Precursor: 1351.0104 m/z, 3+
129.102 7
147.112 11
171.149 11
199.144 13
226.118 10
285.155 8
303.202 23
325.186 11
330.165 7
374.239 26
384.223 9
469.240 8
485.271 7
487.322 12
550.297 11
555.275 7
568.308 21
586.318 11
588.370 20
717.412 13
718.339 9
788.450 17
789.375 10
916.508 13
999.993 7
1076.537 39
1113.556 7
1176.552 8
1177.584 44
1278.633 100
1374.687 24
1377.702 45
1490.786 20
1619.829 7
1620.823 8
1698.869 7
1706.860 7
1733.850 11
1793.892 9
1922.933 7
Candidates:
#1 VVGQTTPESFEKAPQVTESIESSELVTTC(+57.02)QAETLAGVK, 0.99
Modified residues: carbamidomethylation on C29
Chemical formula: C173H284N44O65S
Precursor error: +2.5 ppm
Explained intensity: 91%
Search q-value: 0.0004
Source protein: A-kinase anchor protein 12 (AKAP12, Q02952)
Organism: Homo sapiens
Residues whose order the peaks leave open: G3-Q4, P7-A13, P14-V16, T17-I20, G36-V37
Assignments:
129.10	y1-H2O+
147.11	y1+
171.15	a2+
199.14	b2+
226.12	internal PQ
285.16	internal VGQ
303.20	y3+
325.19	internal PQV
330.17	internal VTE
374.24	y4+
384.22	b4+
485.27	b5+
487.32	y5+
555.28	internal PQVTE
568.31	b6-H2O+
586.32	b6+
588.37	y6+
717.41	y7+
718.34	internal PESFEK
788.45	y8+
916.51	y9+
999.99	b19-NH3++
1076.54	y10+
1177.58	y11+
1278.63	y12+
1374.69	b13+
1377.70	y13+
1490.79	y14+
1619.83	y15+
1620.82	y15+ M+1
1698.87	b16+
1706.86	y16+
1793.89	y17+
1922.93	y18+

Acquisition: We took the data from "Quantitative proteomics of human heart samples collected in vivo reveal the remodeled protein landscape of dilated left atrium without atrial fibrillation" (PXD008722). Sample source (organism): Homo sapiens. Conditions of this sample: material: right atrium biopsy; clinical group: mitral valve regurgitation; fraction: 12. Digestion protease: trypsin. Tandem mass spectra were obtained on Q Exactive by means of HCD fragmentation.